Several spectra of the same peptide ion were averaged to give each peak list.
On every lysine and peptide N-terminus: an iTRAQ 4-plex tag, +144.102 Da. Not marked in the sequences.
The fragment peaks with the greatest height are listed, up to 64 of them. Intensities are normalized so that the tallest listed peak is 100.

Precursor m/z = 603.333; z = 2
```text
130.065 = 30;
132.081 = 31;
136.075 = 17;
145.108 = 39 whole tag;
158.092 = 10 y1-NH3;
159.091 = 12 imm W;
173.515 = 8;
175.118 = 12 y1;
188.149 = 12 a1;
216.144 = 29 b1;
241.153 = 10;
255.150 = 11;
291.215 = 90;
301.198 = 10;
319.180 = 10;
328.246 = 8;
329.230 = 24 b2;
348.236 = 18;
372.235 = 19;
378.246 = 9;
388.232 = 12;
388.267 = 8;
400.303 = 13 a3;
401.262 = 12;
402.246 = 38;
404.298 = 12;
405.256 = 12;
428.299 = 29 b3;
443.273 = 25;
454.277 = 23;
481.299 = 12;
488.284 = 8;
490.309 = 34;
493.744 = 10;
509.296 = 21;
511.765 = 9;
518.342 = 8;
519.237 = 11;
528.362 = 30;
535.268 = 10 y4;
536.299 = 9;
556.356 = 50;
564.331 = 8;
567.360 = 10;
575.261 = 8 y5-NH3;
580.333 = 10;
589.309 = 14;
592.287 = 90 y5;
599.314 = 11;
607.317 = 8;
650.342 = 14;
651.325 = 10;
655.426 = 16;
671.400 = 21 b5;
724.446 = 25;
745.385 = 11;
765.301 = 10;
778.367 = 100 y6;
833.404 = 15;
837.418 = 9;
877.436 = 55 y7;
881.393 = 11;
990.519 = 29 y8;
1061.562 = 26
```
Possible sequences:
* AIVWGMQTR	secure
Calculated monoisotopic mass: 1204.6508 Da
Matched intensity: 37%
Residues whose order the peaks leave open: M6-T8

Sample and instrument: Sample species: Plasmodium falciparum. The method of fragmentation was HCD.